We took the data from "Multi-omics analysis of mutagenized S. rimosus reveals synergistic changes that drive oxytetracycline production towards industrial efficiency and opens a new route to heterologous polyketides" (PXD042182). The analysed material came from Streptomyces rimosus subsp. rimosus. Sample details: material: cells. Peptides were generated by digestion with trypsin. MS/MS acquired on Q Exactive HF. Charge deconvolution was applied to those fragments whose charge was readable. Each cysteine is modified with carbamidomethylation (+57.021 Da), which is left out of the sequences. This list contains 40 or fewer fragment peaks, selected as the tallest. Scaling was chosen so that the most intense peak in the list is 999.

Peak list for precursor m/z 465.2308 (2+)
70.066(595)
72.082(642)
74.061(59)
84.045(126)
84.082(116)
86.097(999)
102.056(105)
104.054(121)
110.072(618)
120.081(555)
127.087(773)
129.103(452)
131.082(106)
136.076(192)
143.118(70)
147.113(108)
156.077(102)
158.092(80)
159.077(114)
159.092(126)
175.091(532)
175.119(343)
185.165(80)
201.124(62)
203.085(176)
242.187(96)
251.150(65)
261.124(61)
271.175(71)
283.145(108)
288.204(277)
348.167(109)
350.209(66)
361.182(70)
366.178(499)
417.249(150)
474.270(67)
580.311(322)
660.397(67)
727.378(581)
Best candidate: AMFYELR
Posterior probability: 0.99
Mods: none; Formula: C43H64N10O11S; Monoisotopic mass: 928.4477 Da; Error: -0.7 ppm; Intensity explained: 47%; Cleavages seen: 5 of 6; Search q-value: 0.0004
Peak assignments:
mz,ion
175.119,y1
288.204,y2
417.249,y3
580.311,y4
727.378,y5
203.085,b2
158.092,y1-NH3
271.175,y2-NH3
175.091,a2
84.045,imm(E-H2O)
86.097,imm(L/I)
102.056,imm(E)
104.054,imm(M)
120.081,imm(F)
136.076,imm(Y)